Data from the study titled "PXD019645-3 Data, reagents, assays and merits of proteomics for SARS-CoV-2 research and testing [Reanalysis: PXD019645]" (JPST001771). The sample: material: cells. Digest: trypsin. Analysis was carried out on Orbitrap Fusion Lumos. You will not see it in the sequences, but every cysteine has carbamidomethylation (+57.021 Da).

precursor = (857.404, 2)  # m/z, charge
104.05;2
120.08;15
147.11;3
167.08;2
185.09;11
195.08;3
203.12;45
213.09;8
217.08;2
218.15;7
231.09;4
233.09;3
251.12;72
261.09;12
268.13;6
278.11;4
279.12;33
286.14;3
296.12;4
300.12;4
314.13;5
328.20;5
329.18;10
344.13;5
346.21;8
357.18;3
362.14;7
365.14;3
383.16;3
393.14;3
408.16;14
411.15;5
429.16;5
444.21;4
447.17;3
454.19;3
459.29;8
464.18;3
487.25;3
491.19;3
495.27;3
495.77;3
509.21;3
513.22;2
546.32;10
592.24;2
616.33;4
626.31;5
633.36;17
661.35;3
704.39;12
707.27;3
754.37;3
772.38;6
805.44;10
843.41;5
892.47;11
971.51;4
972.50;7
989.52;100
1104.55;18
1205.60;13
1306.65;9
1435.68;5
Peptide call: FMETTDPSTASSLQAK
Certainty: 0.99
Alternatives: none
Modifications: none
Calculated monoisotopic mass: 1712.7927 Da
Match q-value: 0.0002
Precursor neutral mass: 1712.793 Da
Peak identities: y1 +K = 147.11 | y2 +A = 218.15 | y3 +Q = 346.21 | y4 +L = 459.29 | y5 +S = 546.32 | y6 +S = 633.36 | y7 +A = 704.39 | y8 +T = 805.44 | y9 +S = 892.47 | y10 +P = 989.52 | y10²⁺ = 495.27 | y11 +D = 1104.55 | y12 +T = 1205.60 | y13 +T = 1306.65 | y14 +E = 1435.68 | b2 +FM = 279.12 | b3 +E = 408.16 | b4 +T = 509.21 | y3-H2O = 328.20 | y3-NH3 = 329.18 | y6-NH3 = 616.33 | y10-H2O = 971.51 | y10-NH3 = 972.50 | b4-H2O = 491.19 | b5-H2O = 592.24 | b6-H2O = 707.27 | a2 = 251.12 | int PS-H2O = 167.08 | int PS = 185.09 | int DP = 213.09 | int TD = 217.08 | int ME-CO = 233.09 | int ME = 261.09 | int PST-H2O = 268.13 | int PST = 286.14 | int TDP-H2O = 296.12 | int DPS = 300.12 | int TDP = 314.13 | int MET-H2O = 344.13 | int PSTA = 357.18 | int MET = 362.14 | int PSTAS = 444.21 | int ETTD = 447.17 | imm(M) = 104.05 | imm(F) = 120.08 | y10²⁺ iso1 = 495.77